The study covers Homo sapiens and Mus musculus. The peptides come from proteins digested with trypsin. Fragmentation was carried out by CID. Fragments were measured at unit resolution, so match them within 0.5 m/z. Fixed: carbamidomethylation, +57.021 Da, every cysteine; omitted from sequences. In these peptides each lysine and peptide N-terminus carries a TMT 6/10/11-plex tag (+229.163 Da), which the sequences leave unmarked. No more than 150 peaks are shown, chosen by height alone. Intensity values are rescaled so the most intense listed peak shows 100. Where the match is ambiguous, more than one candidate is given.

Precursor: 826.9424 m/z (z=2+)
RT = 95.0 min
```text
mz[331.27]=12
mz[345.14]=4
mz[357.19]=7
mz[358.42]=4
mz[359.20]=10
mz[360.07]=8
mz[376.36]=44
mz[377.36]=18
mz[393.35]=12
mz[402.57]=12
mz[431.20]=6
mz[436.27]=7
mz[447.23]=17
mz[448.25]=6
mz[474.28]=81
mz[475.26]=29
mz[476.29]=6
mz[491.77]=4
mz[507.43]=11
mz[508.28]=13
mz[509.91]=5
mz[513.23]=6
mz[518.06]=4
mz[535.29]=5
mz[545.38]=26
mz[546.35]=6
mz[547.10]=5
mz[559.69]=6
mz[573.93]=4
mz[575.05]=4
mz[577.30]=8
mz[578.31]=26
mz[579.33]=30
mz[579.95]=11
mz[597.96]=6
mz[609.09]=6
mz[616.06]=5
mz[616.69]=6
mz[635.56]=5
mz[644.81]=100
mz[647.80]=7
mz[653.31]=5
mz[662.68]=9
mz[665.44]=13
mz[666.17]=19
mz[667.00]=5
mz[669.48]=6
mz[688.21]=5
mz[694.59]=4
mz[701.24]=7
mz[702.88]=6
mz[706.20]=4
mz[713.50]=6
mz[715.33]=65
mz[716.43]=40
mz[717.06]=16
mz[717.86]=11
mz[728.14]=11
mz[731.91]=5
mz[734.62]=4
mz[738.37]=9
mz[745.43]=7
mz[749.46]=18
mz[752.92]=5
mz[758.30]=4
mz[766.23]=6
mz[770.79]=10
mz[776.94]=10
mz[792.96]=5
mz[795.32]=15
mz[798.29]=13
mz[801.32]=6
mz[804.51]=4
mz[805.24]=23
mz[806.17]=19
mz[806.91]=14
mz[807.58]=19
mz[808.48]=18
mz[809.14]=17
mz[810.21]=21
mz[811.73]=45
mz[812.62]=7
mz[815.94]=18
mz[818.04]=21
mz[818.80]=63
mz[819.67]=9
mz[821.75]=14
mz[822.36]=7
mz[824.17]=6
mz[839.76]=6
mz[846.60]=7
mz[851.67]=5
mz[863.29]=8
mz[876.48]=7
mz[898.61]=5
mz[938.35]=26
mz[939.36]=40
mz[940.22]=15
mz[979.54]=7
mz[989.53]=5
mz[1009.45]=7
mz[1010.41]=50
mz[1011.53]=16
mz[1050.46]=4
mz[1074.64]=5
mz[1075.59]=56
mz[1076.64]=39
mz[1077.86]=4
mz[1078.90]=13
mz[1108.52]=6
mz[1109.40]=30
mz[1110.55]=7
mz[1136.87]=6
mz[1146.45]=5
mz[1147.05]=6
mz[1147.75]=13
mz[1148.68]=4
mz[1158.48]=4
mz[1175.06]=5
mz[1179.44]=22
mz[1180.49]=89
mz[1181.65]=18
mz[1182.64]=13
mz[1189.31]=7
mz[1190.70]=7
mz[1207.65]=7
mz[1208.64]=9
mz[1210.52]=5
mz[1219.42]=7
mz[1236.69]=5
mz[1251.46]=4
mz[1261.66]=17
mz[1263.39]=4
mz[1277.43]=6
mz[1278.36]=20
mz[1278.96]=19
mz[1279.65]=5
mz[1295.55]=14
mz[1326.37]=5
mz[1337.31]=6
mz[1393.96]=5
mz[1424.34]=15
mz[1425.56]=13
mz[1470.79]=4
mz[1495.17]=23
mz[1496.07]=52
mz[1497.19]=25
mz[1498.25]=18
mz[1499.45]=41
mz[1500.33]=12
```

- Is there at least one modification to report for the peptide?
  None.

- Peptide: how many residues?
  The peptide is 11 residues long.

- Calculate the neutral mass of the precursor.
  Take the m/z, subtract 1.00728, multiply what remains by 2, and you get 1651.870 Da.

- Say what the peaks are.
  y1 +K	376.36
y2 +A	447.23
y3 +M	578.31
y4 +S	665.44
y6 +LC	938.35
b1 +E	359.20
b2 +D	474.28
b3 +A	545.38
b5 +VA	715.33
b8 +LCS	1075.59
a1	331.27
prec-H2O²⁺	818.04
prec-NH3²⁺	818.80
y2 iso1	448.25
b2 iso1	475.26
b3 iso1	546.35
b8 iso1	1076.64

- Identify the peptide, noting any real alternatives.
  EDAVALCSMAK
Match probability: 0.99
Lower-ranked matches: none in contention

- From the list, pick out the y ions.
  y1, y2, y3, y4 and y6.

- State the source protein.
  Isobutyryl-CoA dehydrogenase, mitochondrial (Acad8, Q9D7B6, Mus musculus), residues 343 to 353.

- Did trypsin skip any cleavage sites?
  No.